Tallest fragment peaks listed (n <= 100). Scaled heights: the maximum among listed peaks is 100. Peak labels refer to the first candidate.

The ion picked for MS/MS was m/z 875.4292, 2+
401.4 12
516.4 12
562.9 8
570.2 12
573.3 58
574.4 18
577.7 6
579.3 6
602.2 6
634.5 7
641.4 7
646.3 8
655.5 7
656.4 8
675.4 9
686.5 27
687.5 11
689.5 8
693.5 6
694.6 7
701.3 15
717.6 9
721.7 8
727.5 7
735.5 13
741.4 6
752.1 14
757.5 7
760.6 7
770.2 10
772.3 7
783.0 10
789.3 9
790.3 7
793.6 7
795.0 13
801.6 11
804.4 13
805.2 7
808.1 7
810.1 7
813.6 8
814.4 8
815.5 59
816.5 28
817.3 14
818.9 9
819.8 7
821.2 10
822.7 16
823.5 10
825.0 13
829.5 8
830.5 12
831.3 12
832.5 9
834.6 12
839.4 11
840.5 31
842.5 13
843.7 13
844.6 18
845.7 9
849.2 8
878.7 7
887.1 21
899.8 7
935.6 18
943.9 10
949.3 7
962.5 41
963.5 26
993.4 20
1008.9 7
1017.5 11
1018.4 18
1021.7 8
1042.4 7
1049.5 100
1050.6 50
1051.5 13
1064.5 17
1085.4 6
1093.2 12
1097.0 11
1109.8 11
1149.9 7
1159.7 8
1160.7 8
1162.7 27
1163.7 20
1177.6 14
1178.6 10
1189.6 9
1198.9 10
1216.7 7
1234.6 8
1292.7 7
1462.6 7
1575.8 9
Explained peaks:
401.4  y_3+
516.4  y_4+
570.2  b_5-H2O+
573.3  y_5+
574.4  y_5+ M+1
646.3  y_11++
686.5  y_6+
687.5  y_6+ M+1
701.3  b_6+
770.2  b_7-H2O+
815.5  y_7+
816.5  y_7+ M+1
935.6  b_8+
962.5  y_8+
963.5  y_8+ M+1
1049.5  y_9+
1050.6  y_9+ M+1
1064.5  b_9+
1159.7  b_10-H2O+
1162.7  y_10+
1163.7  y_10+ M+1
1177.6  b_10+
1178.6  b_10+ M+1
1216.7  b_11-H2O+
1234.6  b_11+
1462.6  b_13+
1575.8  b_14+
Best match: EDVDELSFEIGDLIR
Chance of being right: 99%
Calculated mass: 1748.8469 Da
Mass error: -1.7 ppm
Explained intensity: 47%
From protein: Amphiphysin (Amph, Q7KLE5)
Location: 552-566
Precursor neutral mass: 1748.844 Da

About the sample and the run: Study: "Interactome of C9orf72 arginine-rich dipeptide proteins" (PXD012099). Species: Drosophila melanogaster. Protease used: trypsin. Note that the data were acquired on LTQ Orbitrap Velos with CID fragmentation. Fragment m/z values are accurate only to about 0.5.